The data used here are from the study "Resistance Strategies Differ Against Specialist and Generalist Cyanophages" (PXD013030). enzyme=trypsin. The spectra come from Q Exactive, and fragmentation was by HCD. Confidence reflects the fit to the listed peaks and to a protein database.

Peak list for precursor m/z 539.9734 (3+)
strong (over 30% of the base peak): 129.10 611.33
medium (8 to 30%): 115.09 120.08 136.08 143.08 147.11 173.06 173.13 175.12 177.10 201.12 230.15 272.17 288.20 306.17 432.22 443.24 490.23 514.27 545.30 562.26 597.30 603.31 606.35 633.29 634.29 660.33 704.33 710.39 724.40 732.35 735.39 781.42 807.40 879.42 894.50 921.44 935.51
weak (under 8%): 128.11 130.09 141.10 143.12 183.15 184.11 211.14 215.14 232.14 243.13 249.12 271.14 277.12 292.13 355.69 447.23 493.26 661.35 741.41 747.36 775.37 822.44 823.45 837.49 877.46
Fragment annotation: b2-H2O++ (120.08), y1 (175.12), int. LP-CO (183.15), int. LP (211.14), y2 (272.17), y6++ (306.17), b6++ (355.69), y4 (443.24), y5 (514.27), b5 (597.30), y6 (611.33), b6 (710.39), y7 (724.40), b7 (781.42), y8 (837.49), b8 (894.50)
Proposed peptide: KQEPNLALLPAGNPR
Conf.: 0.99
Mods: none; Formula: C71H120N22O21; Calculated monoisotopic mass: 1616.8998 Da; Bonds covered: 9 of 14; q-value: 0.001; Order not shown by the fragments: K1-N5, G12-N13